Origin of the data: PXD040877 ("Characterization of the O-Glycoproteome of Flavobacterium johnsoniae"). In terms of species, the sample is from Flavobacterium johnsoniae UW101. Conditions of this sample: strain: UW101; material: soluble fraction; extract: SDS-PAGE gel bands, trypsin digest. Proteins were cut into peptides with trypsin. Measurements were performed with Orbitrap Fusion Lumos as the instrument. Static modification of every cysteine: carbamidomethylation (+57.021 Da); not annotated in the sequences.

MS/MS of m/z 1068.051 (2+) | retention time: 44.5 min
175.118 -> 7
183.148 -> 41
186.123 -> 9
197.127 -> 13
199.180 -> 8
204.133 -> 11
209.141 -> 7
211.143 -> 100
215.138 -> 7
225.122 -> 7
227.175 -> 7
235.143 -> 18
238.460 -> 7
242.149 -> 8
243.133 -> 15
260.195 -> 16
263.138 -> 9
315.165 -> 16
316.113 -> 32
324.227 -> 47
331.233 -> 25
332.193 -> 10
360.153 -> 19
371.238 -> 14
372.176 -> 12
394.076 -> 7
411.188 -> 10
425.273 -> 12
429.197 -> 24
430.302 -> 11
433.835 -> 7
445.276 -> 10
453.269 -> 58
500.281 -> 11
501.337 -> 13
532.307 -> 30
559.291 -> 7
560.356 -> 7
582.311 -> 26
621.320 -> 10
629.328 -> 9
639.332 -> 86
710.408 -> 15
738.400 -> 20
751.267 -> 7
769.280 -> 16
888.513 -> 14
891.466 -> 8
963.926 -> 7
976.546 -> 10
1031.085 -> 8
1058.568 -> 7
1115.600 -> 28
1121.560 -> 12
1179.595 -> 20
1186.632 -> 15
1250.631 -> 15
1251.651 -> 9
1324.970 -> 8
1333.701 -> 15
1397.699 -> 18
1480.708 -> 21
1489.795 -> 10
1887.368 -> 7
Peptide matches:
- (+26)-LALEEGVFAGM(ox)SSGGSVAVALK, probability 90%
Theoretical neutral mass: 2134.0980 Da
Share of listed intensity explained: 67%
Cleavages seen: 13 of 21
Protein match: Cysteine synthase (cysM, A5FGY3)
Location: 246-267
Organism: Flavobacterium johnsoniae
Precursor neutral mass: 2134.087 Da
Stretches of unproven order: L1-A2, G10-S12, S13-V17, L21-K22
Identified fragments:
* 183.148 = a2
* 211.143 = b2
* 215.138 = internal LE-28
* 225.122 = internal LE-18
* 242.149 = internal AVA
* 243.133 = internal LE
* 260.195 = y2
* 315.165 = internal GSVA
* 316.113 = internal EEG
* 324.227 = b3
* 331.233 = y3
* 372.176 = internal LEE
* 425.273 = a4
* 429.197 = internal LEEG
* 430.302 = y4
* 453.269 = b4
* 501.337 = y5
* 582.311 = b5
* 621.320 = b6-18
* 639.332 = b6
* 710.408 = a7
* 738.400 = b7
* 888.513 = y10
* 1115.600 = y13-64
* 1179.595 = y13
* 1186.632 = y14-64
* 1250.631 = y14
* 1333.701 = y15-64
* 1397.699 = y15
* 1489.795 = y17-64